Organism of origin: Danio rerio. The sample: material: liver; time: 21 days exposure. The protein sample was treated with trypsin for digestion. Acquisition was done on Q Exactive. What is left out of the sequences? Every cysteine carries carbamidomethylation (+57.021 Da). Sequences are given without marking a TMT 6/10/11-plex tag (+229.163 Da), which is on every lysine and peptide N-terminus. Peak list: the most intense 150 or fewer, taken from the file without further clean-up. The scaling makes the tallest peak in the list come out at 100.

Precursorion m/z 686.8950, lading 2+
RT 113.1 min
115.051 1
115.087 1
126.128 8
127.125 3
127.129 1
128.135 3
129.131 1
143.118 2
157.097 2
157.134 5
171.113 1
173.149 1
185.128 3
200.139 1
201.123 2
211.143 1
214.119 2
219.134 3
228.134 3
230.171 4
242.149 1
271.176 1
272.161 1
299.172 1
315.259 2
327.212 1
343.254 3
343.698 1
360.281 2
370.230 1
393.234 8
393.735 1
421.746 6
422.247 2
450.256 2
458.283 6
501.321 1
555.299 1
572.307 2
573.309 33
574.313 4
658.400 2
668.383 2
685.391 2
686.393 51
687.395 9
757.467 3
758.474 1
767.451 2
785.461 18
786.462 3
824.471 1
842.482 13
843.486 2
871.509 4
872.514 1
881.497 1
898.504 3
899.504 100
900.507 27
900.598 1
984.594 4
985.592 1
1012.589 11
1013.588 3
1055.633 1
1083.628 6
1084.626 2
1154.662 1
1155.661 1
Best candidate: IDDLVGGLAALS
P(correct): 0.99
Modified residues: only the fixed ones; Precursor error: -4.2 ppm; Share of listed intensity explained: 76%; Backbone bonds with an ion: 9 of 11; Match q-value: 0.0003; Residues the ladder does not order: L4-V5, L11-S12
Annotation:
899.50,b7
573.31,b3
900.51,b7 isotope
785.46,b5
842.48,b6
1012.59,b8
126.13,reporter ion
458.28,b2
1083.63,b9
157.13,internal LA-CO
871.51,a7
984.59,a8
230.17,cleaved tag
574.31,b3 isotope
127.13,reporter ion
1013.59,b8 isotope
757.47,a5
786.46,b5 isotope
228.13,internal GGL
343.25,b1
128.14,reporter ion
219.13,y2
185.13,internal LA
767.45,b5-H2O
143.12,internal GL-CO
843.49,b6 isotope
668.38,b4-H2O
201.12,y2-H2O
157.10,internal VG
1084.63,b9 isotope
315.26,a1
214.12,internal VGG
171.11,internal GL
129.13,reporter ion
299.17,internal GGLA
881.50,b7-H2O
872.51,a7 isotope
1154.66,b10
985.59,a8 isotope
272.16,y3-H2O
555.30,b3-H2O
115.05,internal GG
1155.66,b10 isotope
1055.63,a9
758.47,a5 isotope
127.13,reporter ion
824.47,b6-H2O
242.15,internal GLA